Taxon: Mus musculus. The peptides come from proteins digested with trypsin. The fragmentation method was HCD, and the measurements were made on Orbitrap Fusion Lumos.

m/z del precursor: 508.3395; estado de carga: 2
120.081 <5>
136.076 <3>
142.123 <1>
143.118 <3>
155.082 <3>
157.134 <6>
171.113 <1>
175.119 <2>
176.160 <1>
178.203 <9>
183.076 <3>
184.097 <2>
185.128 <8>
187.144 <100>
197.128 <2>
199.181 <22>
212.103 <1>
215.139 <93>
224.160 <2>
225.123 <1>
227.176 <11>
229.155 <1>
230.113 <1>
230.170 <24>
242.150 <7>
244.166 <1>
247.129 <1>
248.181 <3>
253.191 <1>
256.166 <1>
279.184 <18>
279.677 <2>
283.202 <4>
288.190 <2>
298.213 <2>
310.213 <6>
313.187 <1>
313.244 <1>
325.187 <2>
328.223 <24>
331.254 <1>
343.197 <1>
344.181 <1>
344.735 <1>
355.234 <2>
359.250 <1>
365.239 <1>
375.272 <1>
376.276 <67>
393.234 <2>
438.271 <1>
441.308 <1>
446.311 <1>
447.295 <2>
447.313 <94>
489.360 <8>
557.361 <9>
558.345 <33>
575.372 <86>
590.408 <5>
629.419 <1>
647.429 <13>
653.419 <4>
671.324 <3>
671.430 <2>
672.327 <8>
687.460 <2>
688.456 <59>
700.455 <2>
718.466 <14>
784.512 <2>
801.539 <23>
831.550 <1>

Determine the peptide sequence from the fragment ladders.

Precursor m/z 508.3395, charge 2+, neutral mass 1014.664 Da.

y series read C-terminus first; origin at water plus a proton (19.018):
y1 376.276: +357.258 = K(+229.16)
y2 447.313: +71.037 = A
y3 575.372: +128.059 = Q
y4 688.456: +113.084 = L/I
y5 801.539: +113.083 = L/I
End of the y ladder to MH+: 214.13 = possibly L/I + T

b-ion series, N-terminus onward, starting at 1.007 (a proton):
b2 215.139: +214.132 = possibly L/I + T
b3 328.223: +113.084 = L/I
b4 441.308: +113.085 = L/I
End of the b ladder to MH+ - H2O: 556.35 = an unresolved gap

From these steps alone: [214.132 Da]LLQAK[+229.1629]. Any L could be I.

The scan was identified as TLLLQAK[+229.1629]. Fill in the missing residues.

214.132 = TL (calculated 214.132)
Whole peptide: calculated 1014.664 Da, measured 1014.664.

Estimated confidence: 0.98
Fragment matches:
- a2, 187.14
- b2-H2O, 197.13
- LL-CO internal, 199.18
- b2, 215.14
- LL internal, 227.18
- whole tag, 230.17
- LQ internal, 242.15
- b3-H2O, 310.21
- LQA internal, 313.19
- b3, 328.22
- y4 2+, 344.74
- LLQ internal, 355.23
- y1-NH3, 359.25
- y1, 376.28
- b4, 441.31
- y2, 447.31
- y3-H2O, 557.36
- y3-NH3, 558.35
- y3, 575.37
- y4-NH3, 671.43
- y4, 688.46
- y5-NH3, 784.51
- y5, 801.54